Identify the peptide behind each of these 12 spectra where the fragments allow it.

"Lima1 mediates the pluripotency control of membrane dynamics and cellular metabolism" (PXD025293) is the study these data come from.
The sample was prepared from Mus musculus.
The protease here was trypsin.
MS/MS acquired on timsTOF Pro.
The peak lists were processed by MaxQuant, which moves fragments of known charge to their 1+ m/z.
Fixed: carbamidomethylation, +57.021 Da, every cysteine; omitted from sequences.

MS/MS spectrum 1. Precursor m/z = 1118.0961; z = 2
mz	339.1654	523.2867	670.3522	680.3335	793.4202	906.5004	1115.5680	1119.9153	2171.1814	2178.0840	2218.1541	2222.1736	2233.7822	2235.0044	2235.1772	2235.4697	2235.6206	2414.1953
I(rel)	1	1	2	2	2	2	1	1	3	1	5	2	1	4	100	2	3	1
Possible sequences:
1. HNLSEVLLATM[+15.9949]NILFTQFK	90%
Peak annotations: 523.2867: y4; 670.3522: y5; 680.3335: b6; 793.4202: b7; 906.5004: b8; 2235.1772: prec

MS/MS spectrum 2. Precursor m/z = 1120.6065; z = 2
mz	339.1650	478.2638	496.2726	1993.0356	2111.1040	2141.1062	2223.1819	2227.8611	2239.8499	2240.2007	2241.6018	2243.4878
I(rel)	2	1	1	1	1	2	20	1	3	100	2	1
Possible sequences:
1. QLNHFWEIVVQDGVTLITK	60%
Peak annotations: 339.1650: b3-NH3; 1993.0356: b17; 2240.2007: prec

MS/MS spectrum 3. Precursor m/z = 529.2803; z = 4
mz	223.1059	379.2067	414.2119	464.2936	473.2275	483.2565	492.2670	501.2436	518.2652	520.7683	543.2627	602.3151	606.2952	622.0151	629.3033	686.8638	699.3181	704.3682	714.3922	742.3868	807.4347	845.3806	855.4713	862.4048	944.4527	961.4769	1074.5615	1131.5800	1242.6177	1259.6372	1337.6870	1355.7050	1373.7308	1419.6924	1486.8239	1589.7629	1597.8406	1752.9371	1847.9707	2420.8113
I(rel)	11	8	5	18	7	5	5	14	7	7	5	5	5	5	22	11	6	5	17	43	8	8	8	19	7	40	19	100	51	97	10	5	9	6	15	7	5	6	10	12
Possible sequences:
1. SYLHQILQGIVFCHSRR	99%
Peak annotations: 223.1059: a2; 379.2067: internal LHQ; 414.2119: internal YLH; 483.2565: b8-H2O 2+; 492.2670: b8 2+; 501.2436: b4; 629.3033: b5; 686.8638: y11 2+; 714.3922: a6; 742.3868: b6; 807.4347: y13 2+; 845.3806: y6-NH3; 855.4713: b7; 862.4048: y6; 944.4527: y7-NH3; 961.4769: y7; 1074.5615: y8; 1131.5800: y9; 1242.6177: y10-NH3; 1259.6372: y10; 1355.7050: y11-NH3

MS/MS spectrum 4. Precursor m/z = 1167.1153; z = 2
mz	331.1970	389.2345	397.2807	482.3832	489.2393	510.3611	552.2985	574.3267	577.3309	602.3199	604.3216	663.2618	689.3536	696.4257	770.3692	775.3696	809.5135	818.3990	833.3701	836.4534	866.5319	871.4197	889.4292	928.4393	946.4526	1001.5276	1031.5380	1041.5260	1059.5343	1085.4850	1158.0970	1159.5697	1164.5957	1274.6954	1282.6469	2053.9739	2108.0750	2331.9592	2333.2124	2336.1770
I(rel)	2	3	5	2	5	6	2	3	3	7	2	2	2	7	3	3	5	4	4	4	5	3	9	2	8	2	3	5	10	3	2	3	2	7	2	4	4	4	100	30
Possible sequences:
1. LIDM[+15.9949]LSEAGLPVIEATSFVSPK	90%
Peak annotations: 331.1970: y3; 489.2393: b4; 574.3267: a5; 577.3309: y5; 602.3199: b5; 689.3536: b6; 818.3990: b7; 836.4534: y8; 871.4197: b8-H2O; 889.4292: b8; 928.4393: b9-H2O; 946.4526: b9; 1031.5380: a10; 1041.5260: b10-H2O; 1059.5343: b10; 1158.0970: prec-H2O 2+; 1274.6954: y12; 2333.2124: prec

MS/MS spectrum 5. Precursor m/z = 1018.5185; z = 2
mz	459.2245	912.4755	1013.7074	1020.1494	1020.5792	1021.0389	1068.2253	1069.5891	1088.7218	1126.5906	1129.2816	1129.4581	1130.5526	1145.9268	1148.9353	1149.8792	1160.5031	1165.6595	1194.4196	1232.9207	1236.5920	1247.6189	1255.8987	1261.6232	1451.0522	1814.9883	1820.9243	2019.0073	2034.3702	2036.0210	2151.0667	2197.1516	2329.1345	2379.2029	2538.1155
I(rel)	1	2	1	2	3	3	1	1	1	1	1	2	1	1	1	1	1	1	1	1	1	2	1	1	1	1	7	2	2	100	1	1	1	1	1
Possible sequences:
1. SQPFVDHVFTFTILDNR	60%
Peak annotations: 1126.5906: y9; 1820.9243: y15; 2036.0210: prec

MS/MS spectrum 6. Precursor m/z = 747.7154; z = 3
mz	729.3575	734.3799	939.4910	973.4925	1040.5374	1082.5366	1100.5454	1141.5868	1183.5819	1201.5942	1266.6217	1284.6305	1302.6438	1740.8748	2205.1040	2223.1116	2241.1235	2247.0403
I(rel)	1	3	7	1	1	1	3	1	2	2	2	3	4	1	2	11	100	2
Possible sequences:
1. TRLEAYHTQTTPLVEYYR	90%
Peak annotations: 729.3575: y5; 734.3799: b6; 939.4910: y7; 1040.5374: y8; 1082.5366: b9-H2O; 1100.5454: b9; 1141.5868: y9; 1183.5819: b10-H2O; 1201.5942: b10; 1284.6305: b11-H2O; 1302.6438: b11; 1740.8748: b15; 2241.1235: prec

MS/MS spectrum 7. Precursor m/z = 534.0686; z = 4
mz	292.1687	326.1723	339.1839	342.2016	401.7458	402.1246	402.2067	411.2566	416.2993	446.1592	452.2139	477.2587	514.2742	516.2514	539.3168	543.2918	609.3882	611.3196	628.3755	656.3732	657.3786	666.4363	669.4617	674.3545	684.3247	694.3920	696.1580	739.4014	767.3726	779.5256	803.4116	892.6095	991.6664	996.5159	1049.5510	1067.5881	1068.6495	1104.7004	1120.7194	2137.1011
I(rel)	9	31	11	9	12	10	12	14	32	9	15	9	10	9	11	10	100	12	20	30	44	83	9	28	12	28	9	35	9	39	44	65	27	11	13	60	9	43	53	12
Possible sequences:
1. KLDLWM[+15.9949]LPEVLIIHLKR	99%
Peak annotations: 326.1723: internal PEV; 342.2016: internal LDL; 402.2067: b6 2+; 416.2993: y3; 609.3882: y10 2+; 656.3732: b5; 666.4363: y5; 779.5256: y6; 803.4116: b6; 892.6095: y7; 991.6664: y8; 996.5159: b8-NH3; 1120.7194: y9

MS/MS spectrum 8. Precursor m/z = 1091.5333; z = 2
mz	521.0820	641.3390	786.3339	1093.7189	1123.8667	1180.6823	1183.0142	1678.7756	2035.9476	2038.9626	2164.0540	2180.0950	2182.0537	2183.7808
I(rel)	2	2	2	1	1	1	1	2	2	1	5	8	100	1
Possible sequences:
1. LNYIHWVEDLIGHQDSDK	60%
Peak annotations: 641.3390: b5; 786.3339: y7; 1678.7756: y14; 2035.9476: b17; 2182.0537: prec

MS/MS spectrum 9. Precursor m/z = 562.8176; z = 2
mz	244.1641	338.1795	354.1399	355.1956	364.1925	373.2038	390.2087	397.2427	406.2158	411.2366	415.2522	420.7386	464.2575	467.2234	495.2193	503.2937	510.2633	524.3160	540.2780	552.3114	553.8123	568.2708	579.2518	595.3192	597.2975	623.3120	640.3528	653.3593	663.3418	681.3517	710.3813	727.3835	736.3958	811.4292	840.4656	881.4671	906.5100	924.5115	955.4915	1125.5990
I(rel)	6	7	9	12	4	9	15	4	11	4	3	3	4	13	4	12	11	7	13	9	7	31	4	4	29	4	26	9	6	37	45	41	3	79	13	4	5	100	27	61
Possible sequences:
1. SILTLSHEPK	99%
Peak annotations: 244.1641: y2; 338.1795: internal LSH; 354.1399: internal SHE; 355.1956: y3-H2O; 373.2038: y3; 397.2427: b4-H2O; 406.2158: y7 2+; 415.2522: b4; 467.2234: internal LSHE; 510.2633: y4; 553.8123: prec-H2O 2+; 597.2975: y5; 710.3813: y6; 811.4292: y7; 881.4671: b8; 906.5100: y8-H2O; 924.5115: y8

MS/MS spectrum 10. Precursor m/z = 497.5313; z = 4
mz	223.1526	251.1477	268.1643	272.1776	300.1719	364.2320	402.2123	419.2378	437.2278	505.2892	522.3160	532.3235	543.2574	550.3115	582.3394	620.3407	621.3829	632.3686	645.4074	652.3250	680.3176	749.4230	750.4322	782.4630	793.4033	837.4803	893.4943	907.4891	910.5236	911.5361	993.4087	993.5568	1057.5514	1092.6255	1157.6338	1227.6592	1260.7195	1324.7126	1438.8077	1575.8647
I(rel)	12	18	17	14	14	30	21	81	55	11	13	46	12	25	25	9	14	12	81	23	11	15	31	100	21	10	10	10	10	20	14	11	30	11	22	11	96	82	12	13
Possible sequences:
1. IWLHIPAVM[+15.9949]QHIIPFR	99%
Peak annotations: 223.1526: internal LH-CO; 251.1477: internal LH; 268.1643: internal PAV; 272.1776: a2; 300.1719: b2; 364.2320: internal LHI; 402.2123: y3-NH3; 419.2378: y3; 437.2278: internal WLH; 522.3160: a4; 532.3235: y4; 543.2574: internal PAVM[+15.9949]Q; 550.3115: b4; 645.4074: y5; 680.3176: internal PAVM[+15.9949]QH; 782.4630: y6; 893.4943: y7-NH3; 910.5236: y7; 993.5568: y8-CH4SO; 1057.5514: y8; 1092.6255: y9-CH4SO; 1227.6592: y10; 1260.7195: y11-CH4SO; 1324.7126: y11

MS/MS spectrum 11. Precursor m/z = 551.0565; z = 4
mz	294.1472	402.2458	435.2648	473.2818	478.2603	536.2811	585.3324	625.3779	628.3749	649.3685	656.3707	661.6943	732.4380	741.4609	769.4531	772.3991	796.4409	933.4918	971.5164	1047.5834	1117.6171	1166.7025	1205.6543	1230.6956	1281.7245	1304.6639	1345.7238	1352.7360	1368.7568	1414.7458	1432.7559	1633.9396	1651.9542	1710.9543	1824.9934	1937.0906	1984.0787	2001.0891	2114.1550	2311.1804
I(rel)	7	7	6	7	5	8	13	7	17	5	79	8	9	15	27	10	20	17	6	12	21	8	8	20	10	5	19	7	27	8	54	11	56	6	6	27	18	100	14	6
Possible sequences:
1. SILRDALSDLALHFLNKM[+15.9949]K	99%
Peak annotations: 294.1472: y2; 478.2603: y12 3+; 536.2811: y4; 585.3324: b5; 628.3749: a6; 649.3685: y5; 656.3707: b6; 732.4380: y6-CH4SO; 741.4609: a7; 769.4531: b7; 796.4409: y6; 933.4918: y7; 971.5164: b9; 1117.6171: y9; 1166.7025: y10-CH4SO; 1230.6956: y10; 1281.7245: y11-CH4SO; 1345.7238: y11; 1368.7568: y12-CH4SO; 1414.7458: y12-H2O; 1432.7559: y12; 1937.0906: y17-CH4SO; 1984.0787: y17-NH3; 2001.0891: y17; 2114.1550: y18

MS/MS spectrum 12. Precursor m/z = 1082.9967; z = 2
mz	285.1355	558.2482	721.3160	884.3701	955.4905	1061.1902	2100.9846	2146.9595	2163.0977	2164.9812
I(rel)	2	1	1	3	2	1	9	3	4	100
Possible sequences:
1. HFLCYYYYGGM[+15.9949]IYTGLK	90%
Peak annotations: 285.1355: b2; 558.2482: b4; 721.3160: b5; 884.3701: b6; 955.4905: y9; 2164.9812: prec